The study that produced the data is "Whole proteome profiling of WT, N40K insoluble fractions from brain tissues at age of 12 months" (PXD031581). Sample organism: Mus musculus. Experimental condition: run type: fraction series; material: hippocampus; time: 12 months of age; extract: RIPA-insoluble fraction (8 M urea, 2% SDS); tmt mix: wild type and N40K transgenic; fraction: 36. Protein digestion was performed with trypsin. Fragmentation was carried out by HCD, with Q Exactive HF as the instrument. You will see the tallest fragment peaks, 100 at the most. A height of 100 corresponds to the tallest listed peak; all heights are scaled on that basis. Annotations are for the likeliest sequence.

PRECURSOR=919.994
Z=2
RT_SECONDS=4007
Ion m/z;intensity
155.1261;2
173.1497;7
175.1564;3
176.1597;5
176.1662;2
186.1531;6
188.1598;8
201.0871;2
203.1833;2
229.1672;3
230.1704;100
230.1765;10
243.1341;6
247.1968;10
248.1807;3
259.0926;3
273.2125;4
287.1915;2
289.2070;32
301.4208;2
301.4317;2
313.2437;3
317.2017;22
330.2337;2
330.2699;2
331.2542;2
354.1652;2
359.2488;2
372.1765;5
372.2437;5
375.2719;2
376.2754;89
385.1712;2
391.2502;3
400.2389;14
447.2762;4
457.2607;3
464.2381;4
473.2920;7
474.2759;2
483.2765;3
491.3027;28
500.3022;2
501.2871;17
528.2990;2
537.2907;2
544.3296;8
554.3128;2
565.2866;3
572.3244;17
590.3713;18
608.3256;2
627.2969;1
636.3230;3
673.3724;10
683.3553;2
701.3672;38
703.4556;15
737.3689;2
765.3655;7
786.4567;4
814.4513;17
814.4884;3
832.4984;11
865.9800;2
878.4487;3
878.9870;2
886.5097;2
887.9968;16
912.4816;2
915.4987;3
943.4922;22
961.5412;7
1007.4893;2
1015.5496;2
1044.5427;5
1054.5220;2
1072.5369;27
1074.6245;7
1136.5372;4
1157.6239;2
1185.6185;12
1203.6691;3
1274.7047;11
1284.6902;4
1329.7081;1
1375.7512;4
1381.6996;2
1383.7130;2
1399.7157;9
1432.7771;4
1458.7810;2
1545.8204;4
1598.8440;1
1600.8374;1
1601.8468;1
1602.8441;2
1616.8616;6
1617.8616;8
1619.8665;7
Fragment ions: 230.1704 is whole tag | 289.2070 is a1 | 317.2017 is b1 | 354.1652 is int(ELE-H2O) | 359.2488 is y1-NH3 | 372.1765 is int(ELE) | 376.2754 is y1 | 400.2389 is b2-CH4SO | 464.2381 is b2 | 473.2920 is y2-H2O | 474.2759 is y2-NH3 | 491.3027 is y2 | 501.2871 is b3-CH4SO | 537.2907 is a3 | 565.2866 is b3 | 572.3244 is b4-CH4SO | 590.3713 is y3 | 608.3256 is a4 | 636.3230 is b4 | 701.3672 is b5-CH4SO | 703.4556 is y4 | 737.3689 is a5 | 765.3655 is b5 | 814.4513 is b6-CH4SO | 814.4884 is y5-H2O | 832.4984 is y5 | 878.4487 is b6 | 887.9968 is prec-CH4SO++ | 943.4922 is b7-CH4SO | 961.5412 is y6 | 1007.4893 is b7 | 1072.5369 is b8-CH4SO | 1074.6245 is y7 | 1136.5372 is b8 | 1185.6185 is b9-CH4SO | 1203.6691 is y8 | 1274.7047 is y9 | 1284.6902 is b10-CH4SO | 1375.7512 is y10 | 1399.7157 is b11-CH4SO | 1458.7810 is y11-CH4SO
Proposed peptide: (+229.16)-SM(+15.99)TAELEELVDK(+229.16)
Confidence in the match: very high
Chemical formula: C73[13C]8H137N15[15N]2O28S
Theoretical neutral mass: 1837.9749 Da
Share of listed intensity explained: 74%
Cleavages seen: 11 of 11
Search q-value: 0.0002
Precursor neutral mass: 1837.973 Da
Stretches of unproven order: none